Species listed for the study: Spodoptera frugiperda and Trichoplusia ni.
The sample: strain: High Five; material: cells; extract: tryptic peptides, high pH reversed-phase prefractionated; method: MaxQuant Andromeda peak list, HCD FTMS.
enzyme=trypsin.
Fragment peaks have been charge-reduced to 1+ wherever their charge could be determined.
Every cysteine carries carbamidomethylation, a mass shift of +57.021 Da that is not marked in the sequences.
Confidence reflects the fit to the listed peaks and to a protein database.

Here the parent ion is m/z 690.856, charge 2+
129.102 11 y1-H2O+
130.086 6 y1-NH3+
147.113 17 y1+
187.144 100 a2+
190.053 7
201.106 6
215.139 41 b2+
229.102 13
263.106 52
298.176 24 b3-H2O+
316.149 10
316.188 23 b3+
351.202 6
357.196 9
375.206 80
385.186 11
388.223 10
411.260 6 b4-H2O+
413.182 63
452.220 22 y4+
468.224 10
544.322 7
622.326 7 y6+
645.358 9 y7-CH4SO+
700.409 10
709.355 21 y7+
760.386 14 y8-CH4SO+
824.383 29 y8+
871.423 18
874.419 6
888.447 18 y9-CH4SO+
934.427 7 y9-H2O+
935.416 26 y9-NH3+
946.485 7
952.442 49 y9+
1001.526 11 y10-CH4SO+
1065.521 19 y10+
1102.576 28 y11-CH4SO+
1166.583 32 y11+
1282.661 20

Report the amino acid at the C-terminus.
Lysine (K).

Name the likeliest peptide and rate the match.
  TITIQDSGIGM(+15.99)TK (99%)

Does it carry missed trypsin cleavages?
None.